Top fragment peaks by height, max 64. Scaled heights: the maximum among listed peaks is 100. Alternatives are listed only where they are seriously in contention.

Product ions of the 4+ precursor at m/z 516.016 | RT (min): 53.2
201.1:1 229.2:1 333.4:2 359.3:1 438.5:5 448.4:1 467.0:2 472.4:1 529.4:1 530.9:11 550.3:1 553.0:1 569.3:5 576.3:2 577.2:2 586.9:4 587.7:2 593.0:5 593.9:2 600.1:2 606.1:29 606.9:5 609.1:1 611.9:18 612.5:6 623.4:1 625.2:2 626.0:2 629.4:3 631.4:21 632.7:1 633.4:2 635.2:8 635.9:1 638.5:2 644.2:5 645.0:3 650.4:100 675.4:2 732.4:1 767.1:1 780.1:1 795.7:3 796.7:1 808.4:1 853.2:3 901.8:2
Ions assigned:
333.4: y3
438.5: y8^2
530.9: y14^3
606.1: y16-17^3 or y16-18^3
611.9: y16^3
650.4: y17^3
795.7: y14^2
853.2: y15^2
Top hit: IDQDGPK(+57.02)LFDSLVKDGEK, uncertain / IDQD(+57.02)GPKLFDSLVKDGEK, outside chance / (+57.02)-IDQDGPKLFDSLVKDGEK, outside chance

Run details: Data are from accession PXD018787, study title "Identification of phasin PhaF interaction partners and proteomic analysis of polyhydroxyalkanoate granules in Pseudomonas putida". This sample is of Pseudomonas putida KT2440 origin. Recorded for this sample: strain: KT2440; material: soluble cell lysate, Ni-Sepharose eluate; treatment: His6-PhaF bait pull-down; medium: M63 nitrogen-limited minimal medium with 15 mM sodium octanoate; time: 24 hours; extract: Ni-Sepharose affinity elution. Proteins were subjected to digestion with trypsin. Acquired on LTQ Orbitrap Velos with CID. MS2 resolution: low (0.5 m/z tolerance).